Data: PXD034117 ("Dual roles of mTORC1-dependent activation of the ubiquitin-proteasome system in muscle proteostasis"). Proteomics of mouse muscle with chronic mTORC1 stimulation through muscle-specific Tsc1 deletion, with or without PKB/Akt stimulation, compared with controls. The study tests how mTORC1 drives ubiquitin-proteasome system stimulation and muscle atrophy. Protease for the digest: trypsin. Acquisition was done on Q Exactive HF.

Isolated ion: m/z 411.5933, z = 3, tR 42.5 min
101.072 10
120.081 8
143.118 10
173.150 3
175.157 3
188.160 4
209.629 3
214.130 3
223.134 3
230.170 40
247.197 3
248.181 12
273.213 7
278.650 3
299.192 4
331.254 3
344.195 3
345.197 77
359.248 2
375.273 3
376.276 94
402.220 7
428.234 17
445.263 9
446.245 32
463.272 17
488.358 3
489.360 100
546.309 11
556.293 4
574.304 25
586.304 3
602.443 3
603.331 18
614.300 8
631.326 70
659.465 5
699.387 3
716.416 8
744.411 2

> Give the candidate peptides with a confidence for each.
1. [+229.1629]-TNEGILK[+229.1629], 0.99

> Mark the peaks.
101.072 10 ?
120.081 8 ?
143.118 10 ?
173.150 3 ?
175.157 3 ?
188.160 4 ?
209.629 3 ?
214.130 3 ?
223.134 3 ?
230.170 40 whole tag
247.197 3 ?
248.181 12 ?
273.213 7 ?
278.650 3 ?
299.192 4 ?
331.254 3 ?
344.195 3 ?
345.197 77 ?
359.248 2 y1-NH3
375.273 3 ?
376.276 94 y1
402.220 7 ?
428.234 17 b2-NH3
445.263 9 b2
446.245 32 ?
463.272 17 ?
488.358 3 ?
489.360 100 y2
546.309 11 a3
556.293 4 b3-H2O
574.304 25 b3
586.304 3 ?
602.443 3 y3
603.331 18 a4
614.300 8 b4-NH3
631.326 70 b4
659.465 5 y4
699.387 3 ?
716.416 8 a5
744.411 2 b5

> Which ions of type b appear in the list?
b2, b3, b4 and b5.

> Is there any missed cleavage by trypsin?
No missed sites.

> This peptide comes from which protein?
Desmoglein-4 (Dsg4, Q7TMD7), residues 326 to 332; number of other genes with the same peptide: 1.

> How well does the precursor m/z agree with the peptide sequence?
The calculated m/z equals 411.5920; accordingly, the error equals +3.1 ppm.